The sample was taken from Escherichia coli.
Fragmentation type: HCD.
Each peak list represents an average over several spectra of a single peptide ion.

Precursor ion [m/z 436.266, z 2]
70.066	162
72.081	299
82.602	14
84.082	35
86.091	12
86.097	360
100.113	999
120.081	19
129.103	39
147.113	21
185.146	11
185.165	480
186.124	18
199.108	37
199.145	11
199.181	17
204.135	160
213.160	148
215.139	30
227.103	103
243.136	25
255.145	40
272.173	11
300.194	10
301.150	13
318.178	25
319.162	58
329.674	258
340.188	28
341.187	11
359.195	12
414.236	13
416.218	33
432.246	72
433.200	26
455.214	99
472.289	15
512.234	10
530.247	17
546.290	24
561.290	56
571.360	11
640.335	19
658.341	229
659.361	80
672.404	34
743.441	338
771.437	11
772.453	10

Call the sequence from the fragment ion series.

The precursor m/z of 436.266 at charge 2+ translates to a neutral mass of 870.517 Da.

y series from the C-terminal end, starting value H2O + H+ (19.018):
y1 147.113: +128.095 = K
y2 204.135: +57.022 = G
y3 318.178: +114.043 = N
y4 433.200: +115.022 = D
y5 546.290: +113.090 = L/I
y7 772.453: +226.163 = perhaps L/I + L/I
End of the y ladder to MH+: 99.07 = V

Result: V[226.163]LDNGK, incomplete where a mass is shown. Leu and Ile weigh the same, so both are written L.

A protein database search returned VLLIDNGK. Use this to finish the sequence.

- LL: calculated 226.168, observed 226.163
Whole peptide: calculated 870.517 Da, measured 870.517.

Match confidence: very high
Assignments:
72.08	V immonium
84.08	K-NH3 immonium
86.10	L/I immonium
129.10	y1-H2O
147.11	y1
185.17	a2
186.12	y2-H2O
204.14	y2
213.16	b2
301.15	y3-NH3
318.18	y3
433.20	y4
546.29	y5
772.45	y7